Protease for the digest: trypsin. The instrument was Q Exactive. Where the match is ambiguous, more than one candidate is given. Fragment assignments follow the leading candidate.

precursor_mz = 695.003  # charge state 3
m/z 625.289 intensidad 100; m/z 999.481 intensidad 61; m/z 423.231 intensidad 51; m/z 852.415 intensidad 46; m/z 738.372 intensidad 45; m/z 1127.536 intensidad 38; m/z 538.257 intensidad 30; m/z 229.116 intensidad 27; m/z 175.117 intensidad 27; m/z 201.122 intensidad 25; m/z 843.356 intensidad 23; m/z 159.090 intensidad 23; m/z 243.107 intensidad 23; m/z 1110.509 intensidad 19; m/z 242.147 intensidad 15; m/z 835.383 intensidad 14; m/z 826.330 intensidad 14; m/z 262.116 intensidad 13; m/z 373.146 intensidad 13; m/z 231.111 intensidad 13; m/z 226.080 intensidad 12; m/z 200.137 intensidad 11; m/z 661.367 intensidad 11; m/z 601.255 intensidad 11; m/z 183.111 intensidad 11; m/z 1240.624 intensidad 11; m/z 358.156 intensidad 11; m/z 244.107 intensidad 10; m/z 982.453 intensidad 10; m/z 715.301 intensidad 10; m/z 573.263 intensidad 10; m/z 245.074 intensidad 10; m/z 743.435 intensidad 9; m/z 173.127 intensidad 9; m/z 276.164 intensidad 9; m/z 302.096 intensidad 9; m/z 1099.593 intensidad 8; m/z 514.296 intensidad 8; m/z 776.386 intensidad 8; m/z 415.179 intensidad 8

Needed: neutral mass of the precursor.
With 1.00728 as the proton mass, (m/z − 1.00728) × 3 = 2081.987 Da.

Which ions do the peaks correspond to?
175.117 -> y1, 276.164 -> y2, 423.231 -> y3, 538.257 -> y4, 625.289 -> y5, 738.372 -> y6, 852.415 -> y7, 999.481 -> y8, 1127.536 -> y9, 1240.624 -> y10, 229.116 -> b2, 358.156 -> b3, 415.179 -> b4, 601.255 -> b5, 715.301 -> b6, 843.356 -> b7, 835.383 -> y7-NH3, 982.453 -> y8-NH3, 1110.509 -> y9-NH3, 826.330 -> b7-NH3, 201.122 -> a2, 573.263 -> a5, 242.147 -> internal QI, 243.107 -> internal NQ, 244.107 -> internal GW, 245.074 -> internal DE, 262.116 -> internal FN, 302.096 -> internal DEG, 373.146 -> internal EGW, 159.090 -> immonium W

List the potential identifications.
LDEGWNQIQFNLSDFTR [99%]

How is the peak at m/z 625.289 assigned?
That's y5 at m/z 625.289, in other words the last 5 residues (SDFTR), charge 1+.

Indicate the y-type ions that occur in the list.
y1, y2, y3, y4, y5, y6, y7, y8, y9 and y10.

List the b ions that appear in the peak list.
b2, b3, b4, b5, b6 and b7.